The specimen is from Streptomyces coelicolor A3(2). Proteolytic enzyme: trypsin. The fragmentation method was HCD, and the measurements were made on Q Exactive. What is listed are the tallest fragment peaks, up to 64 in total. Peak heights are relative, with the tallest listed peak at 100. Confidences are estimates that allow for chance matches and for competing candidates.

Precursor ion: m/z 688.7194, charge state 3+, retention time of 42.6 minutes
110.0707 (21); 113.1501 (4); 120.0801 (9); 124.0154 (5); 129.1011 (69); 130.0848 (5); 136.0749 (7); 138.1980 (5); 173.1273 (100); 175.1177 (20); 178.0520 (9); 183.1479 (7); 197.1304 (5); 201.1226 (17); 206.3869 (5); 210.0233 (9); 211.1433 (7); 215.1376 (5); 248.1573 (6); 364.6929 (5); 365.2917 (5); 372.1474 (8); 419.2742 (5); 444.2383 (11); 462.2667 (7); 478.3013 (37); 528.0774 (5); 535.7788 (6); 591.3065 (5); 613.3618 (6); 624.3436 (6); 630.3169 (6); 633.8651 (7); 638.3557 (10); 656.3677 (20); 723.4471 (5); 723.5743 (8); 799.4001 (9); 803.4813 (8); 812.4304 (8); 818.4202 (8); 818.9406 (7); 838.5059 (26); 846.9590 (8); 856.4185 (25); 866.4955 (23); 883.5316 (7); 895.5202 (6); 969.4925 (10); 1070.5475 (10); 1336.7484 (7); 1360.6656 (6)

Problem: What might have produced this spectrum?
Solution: RIELGSPIKTLGAHETSVR
Confidence in the match: 0.99
Lower-ranked matches: none found

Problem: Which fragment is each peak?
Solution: 175.1177 [y1], 462.2667 [y4], 591.3065 [y5], 799.4001 [y7], 856.4185 [y8], 969.4925 [y9], 1070.5475 [y10], 535.7788 [y10++], 656.3677 [b6], 866.4955 [b8], 638.3557 [b6-H2O], 838.5059 [a8], 110.0707 [Imm-H]

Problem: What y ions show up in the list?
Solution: y1, y4, y5, y7, y8, y9 and y10.

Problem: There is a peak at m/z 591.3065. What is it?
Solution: The peak at m/z 591.3065 comes from y5, that is, the last 5 residues (ETSVR), charge 1+.

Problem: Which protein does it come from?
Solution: Large ribosomal subunit protein bL9 (rplI, Q9X8U5), residues 114 to 132.

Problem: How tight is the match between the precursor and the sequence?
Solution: Error in ppm: -6.0 (calculated m/z 688.7235).